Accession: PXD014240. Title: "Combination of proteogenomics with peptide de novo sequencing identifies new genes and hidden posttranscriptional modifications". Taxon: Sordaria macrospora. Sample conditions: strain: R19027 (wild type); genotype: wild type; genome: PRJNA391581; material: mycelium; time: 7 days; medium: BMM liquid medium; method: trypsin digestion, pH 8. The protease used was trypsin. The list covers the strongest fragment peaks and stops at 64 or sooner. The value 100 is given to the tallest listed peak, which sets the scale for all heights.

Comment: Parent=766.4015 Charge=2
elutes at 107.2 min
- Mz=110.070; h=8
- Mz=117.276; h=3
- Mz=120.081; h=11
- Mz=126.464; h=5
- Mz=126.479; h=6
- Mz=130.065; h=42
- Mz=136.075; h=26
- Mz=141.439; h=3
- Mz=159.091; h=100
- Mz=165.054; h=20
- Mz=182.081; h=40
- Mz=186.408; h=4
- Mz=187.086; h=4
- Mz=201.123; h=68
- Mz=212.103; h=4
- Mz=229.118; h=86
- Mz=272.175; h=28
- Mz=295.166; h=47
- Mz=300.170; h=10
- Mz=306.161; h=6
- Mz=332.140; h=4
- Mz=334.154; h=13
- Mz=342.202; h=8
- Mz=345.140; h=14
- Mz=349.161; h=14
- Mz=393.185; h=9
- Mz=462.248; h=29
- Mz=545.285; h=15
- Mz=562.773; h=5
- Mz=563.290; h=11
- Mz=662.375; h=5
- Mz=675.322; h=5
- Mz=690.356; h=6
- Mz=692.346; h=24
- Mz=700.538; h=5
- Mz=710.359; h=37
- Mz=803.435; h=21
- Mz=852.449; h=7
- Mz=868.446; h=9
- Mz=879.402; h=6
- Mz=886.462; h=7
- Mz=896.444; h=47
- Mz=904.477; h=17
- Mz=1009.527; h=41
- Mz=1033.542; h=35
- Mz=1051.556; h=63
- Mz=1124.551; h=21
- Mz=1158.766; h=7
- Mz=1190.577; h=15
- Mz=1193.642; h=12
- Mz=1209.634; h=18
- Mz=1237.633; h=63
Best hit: DLIPNHLTFWLY, 0.99
PTMs: none | Matched intensity: 70% | Cleavages seen: 8 of 11 | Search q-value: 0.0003 | From protein: leucine--tRNA ligase (SMACR_08166, A0A8S8ZKG9) | Precursor neutral mass: 1530.788 Da | Cleavage: one end was not made by the enzyme | Stretches of unproven order: D1-L2, P4-H6
Identified fragments: 182.081 = y1; 295.166 = y2; 229.118 = b2; 342.202 = b3; 690.356 = b6; 803.435 = b7; 904.477 = b8; 1051.556 = b9; 1237.633 = b10; 886.462 = b8-H2O; 1033.542 = b9-H2O; 201.123 = a2; 1209.634 = a10; 212.103 = int PN; 272.175 = int WL-CO; 300.170 = int WL; 306.161 = int FW-CO; 334.154 = int FW; 349.161 = int PNH; 462.248 = int IPNH; 563.290 = int PNHLT; 710.359 = int PNHLTF; 110.070 = immonium H; 120.081 = immonium F; 136.075 = immonium Y; 159.091 = immonium W